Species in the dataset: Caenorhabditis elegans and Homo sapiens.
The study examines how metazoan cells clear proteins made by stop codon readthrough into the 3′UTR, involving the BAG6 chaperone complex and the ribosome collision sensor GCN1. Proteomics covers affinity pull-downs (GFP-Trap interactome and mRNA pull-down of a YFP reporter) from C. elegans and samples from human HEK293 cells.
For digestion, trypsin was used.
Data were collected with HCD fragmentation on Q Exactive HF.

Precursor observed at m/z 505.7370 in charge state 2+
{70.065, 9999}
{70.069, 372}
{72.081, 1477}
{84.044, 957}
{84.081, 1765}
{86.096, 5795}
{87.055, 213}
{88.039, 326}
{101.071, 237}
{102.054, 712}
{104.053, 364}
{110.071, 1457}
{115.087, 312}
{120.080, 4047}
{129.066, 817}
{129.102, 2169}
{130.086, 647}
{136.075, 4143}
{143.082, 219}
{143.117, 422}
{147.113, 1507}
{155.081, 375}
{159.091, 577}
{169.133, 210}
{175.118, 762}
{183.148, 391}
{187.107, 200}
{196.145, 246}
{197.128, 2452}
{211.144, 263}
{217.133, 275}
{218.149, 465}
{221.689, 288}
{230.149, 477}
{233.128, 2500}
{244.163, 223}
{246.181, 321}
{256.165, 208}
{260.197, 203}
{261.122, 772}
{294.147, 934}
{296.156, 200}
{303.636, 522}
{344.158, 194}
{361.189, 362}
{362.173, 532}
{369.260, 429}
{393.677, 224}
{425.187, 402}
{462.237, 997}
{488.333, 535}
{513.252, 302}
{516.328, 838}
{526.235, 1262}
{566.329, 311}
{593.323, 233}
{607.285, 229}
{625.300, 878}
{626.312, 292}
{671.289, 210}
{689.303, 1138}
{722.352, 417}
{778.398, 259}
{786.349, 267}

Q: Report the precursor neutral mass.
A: 1009.459 Da, found by subtracting 1.00728 from the m/z and multiplying the difference by 2.

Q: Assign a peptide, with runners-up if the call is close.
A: (pyro)-QIPYTMM(ox)K
P(correct): 95%

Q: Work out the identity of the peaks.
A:
70.065: immonium P
84.044: a1
84.081: immonium K-NH3
86.096: immonium L/I
101.071: immonium Q
104.053: immonium M
129.102: y1-H2O
130.086: y1-NH3
136.075: immonium Y
147.113: y1
183.148: int(IP-CO)
197.128: a2
211.144: int(IP)
230.149: y2-CH4SO
233.128: int(PY-CO)
261.122: int(PY)
294.147: y2
344.158: int(PYT-H2O)
361.189: y3-CH4SO
362.173: int(PYT)
393.677: y6^2+
425.187: y3
462.237: y4-CH4SO
526.235: y4
625.300: y5-CH4SO
671.289: y5-H2O
689.303: y5
722.352: y6-CH4SO
786.349: y6

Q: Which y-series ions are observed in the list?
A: y1, y2, y3, y4, y5 and y6.

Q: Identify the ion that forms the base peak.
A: Identity of m/z 70.065: immonium P - the immonium ion of proline.